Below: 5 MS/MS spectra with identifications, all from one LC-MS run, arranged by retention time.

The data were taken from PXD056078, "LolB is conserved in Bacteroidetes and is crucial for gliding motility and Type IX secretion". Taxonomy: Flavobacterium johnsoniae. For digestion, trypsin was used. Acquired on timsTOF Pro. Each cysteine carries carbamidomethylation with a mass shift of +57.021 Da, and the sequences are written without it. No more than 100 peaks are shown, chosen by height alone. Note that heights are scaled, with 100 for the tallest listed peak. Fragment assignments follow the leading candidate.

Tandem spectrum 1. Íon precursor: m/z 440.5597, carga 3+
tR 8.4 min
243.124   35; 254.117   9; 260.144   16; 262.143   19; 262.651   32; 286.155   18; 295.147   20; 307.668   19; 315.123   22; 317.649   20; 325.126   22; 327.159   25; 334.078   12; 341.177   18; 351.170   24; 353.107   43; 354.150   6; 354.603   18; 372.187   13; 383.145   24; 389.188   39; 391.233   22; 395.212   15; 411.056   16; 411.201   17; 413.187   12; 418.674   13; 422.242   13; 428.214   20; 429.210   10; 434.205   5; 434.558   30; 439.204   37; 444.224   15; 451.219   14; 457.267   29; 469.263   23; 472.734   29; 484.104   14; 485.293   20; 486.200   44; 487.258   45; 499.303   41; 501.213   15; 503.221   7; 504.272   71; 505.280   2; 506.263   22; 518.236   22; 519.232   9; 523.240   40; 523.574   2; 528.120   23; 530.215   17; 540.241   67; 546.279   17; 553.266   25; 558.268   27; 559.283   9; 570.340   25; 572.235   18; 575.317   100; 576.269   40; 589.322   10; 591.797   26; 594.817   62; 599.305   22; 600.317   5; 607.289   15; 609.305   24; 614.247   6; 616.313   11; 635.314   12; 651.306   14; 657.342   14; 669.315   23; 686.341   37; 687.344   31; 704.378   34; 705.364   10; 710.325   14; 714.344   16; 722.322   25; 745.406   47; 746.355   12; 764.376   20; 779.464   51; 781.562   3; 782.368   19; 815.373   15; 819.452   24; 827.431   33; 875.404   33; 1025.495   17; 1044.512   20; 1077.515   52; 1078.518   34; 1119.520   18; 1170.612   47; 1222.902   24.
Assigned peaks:
b2: 260.144
y2: 262.143
int(KEN): 372.187
b3: 389.188
int(NIEA): 428.214
int(ANKD): 429.210
parent-18^3+: 434.558
b4-17: 486.200
y4-17: 487.258
b4: 503.221
y4: 504.272
y4 isotope: 505.280
y5: 575.317
y10^2+: 594.817
b5: 616.313
y6-18: 686.341
y6-18 isotope: 687.344
y10-18: 1170.612
Peptide call: MKENIEANKDK - near certain

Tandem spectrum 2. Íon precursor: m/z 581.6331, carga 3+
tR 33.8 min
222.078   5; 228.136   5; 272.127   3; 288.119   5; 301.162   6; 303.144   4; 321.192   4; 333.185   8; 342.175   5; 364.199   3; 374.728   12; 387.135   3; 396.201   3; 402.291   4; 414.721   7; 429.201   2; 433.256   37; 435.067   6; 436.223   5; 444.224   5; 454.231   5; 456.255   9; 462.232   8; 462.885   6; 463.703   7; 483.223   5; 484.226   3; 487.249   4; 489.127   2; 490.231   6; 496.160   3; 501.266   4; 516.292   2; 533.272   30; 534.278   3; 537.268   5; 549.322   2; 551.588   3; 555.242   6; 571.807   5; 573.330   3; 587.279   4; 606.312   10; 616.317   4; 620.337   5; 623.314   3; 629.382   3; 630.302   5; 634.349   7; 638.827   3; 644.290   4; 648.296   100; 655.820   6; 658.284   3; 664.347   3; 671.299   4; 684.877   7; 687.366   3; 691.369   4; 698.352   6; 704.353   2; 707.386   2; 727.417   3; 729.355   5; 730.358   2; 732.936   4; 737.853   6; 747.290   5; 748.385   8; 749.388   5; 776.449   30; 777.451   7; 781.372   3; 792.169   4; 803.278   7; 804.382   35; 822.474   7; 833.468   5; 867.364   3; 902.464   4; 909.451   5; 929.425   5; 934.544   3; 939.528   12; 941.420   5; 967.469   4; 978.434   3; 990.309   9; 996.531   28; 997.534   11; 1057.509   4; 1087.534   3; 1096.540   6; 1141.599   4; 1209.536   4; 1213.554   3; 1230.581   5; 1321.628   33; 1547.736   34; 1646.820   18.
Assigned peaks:
int(GVD): 272.127
int(ETG): 288.119
y3: 333.185
b3: 433.256
y4-18: 444.224
y4: 462.232
int(YRPV): 516.292
y5: 533.272
y5 isotope: 534.278
b5: 629.382
y6: 648.296
y12^2+: 655.820
y7-18: 729.355
y7-18 isotope: 730.358
b6: 776.449
b6 isotope: 777.451
y8: 804.382
b7: 939.528
b8: 996.531
b8 isotope: 997.534
Peptide call: LYRPVFYGVDAETGR - near certain

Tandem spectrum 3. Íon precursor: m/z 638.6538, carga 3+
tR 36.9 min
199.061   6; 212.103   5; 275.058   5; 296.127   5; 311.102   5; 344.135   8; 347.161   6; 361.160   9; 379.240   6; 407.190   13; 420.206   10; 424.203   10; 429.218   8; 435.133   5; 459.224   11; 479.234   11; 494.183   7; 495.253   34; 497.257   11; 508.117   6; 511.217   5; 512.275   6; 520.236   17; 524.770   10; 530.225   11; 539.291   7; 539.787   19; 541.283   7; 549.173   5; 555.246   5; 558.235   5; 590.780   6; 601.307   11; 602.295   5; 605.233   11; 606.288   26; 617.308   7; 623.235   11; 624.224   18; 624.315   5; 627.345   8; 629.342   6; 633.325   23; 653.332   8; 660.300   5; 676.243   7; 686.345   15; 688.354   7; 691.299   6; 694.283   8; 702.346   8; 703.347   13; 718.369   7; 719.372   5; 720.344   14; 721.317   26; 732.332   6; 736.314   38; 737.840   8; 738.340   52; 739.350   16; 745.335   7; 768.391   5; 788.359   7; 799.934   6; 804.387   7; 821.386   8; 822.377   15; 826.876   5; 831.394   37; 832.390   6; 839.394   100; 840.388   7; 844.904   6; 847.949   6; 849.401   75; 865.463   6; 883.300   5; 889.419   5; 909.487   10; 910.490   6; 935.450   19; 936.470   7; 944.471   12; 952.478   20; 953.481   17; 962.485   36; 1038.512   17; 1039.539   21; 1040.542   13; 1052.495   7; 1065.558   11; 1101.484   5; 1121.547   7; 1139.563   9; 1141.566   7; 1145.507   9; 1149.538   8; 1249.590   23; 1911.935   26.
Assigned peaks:
y6-17^2+: 361.160
y3-17: 407.190
y7^2+: 420.206
y4: 495.253
y9-17^2+: 524.770
y5-18: 606.288
b5: 633.325
b6-18: 702.346
b6: 720.344
y6-17: 721.317
y6: 738.340
y6 isotope: 739.350
y7-18: 821.386
y7-17: 822.377
b7-18: 831.394
b7-18 isotope: 832.390
y7: 839.394
b7: 849.401
y8-17: 935.450
b8-18: 944.471
y8: 952.478
y8 isotope: 953.481
b8: 962.485
y9: 1065.558
Peptide call: LIYDQSELITNEANYK - very likely

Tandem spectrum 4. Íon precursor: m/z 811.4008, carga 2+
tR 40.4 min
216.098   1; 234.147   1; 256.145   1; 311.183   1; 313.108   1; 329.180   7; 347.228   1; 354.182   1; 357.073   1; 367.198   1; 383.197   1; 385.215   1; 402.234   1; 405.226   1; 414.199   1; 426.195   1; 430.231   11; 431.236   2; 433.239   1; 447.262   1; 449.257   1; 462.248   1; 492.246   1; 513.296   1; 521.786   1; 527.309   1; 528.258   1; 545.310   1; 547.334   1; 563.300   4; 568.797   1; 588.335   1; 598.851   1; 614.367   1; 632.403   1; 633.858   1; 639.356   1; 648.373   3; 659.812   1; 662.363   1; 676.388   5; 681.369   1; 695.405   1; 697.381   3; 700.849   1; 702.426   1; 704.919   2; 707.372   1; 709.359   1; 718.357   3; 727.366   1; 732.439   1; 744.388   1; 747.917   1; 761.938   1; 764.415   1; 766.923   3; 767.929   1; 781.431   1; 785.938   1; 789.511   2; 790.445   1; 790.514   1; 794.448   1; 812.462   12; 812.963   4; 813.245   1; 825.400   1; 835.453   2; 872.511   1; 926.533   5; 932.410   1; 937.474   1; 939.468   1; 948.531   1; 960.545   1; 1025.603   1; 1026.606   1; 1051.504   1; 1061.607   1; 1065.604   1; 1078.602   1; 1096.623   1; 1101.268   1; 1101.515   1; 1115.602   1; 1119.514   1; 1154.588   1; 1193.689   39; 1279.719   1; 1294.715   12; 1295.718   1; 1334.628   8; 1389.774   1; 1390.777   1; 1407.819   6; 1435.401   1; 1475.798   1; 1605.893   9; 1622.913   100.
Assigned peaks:
b4-18: 367.198
b4: 385.215
y6: 707.372
y12^2+: 718.357
y8: 937.474
y9: 1051.504
y11: 1334.628
Peptide call: SVTPWNTEANDFIK - very likely
Likely interfering peptide: TNITPAVHIITDLSK [z=2] - b2 216.098, y2 234.147, b3 329.180, y3 347.228, b4 430.231, y5 563.300, y6 676.388, y8 926.533, y9 1025.603, y11 1193.689, b13 1389.774, y13 1407.819

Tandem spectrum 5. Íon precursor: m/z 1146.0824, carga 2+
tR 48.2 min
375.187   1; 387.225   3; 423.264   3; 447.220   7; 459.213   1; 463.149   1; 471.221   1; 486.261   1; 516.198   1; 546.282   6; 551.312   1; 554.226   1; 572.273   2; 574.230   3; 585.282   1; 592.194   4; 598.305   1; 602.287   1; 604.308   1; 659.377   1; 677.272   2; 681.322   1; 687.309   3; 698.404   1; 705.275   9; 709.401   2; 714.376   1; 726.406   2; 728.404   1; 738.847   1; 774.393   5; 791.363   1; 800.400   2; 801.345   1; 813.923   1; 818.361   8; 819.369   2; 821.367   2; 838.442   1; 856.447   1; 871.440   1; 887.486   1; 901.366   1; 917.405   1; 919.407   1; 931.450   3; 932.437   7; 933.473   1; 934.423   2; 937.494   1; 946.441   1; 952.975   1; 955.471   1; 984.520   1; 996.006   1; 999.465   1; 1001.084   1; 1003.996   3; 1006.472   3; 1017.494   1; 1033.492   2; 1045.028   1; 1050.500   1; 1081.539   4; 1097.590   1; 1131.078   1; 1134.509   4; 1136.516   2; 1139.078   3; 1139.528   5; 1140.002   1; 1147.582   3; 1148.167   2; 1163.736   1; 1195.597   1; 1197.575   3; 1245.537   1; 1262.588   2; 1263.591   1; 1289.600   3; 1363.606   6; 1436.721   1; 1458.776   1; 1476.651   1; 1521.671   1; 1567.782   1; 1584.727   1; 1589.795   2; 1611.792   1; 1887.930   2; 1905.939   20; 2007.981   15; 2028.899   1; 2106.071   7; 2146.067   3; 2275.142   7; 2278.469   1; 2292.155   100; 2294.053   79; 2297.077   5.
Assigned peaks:
b4: 387.225
y3: 423.264
b7: 726.406
y16^2+: 952.975
y9: 1081.539
y12: 1436.721
y16-17: 1887.930
Peptide call: SVVTPLEEQINGVENMQYIK - very likely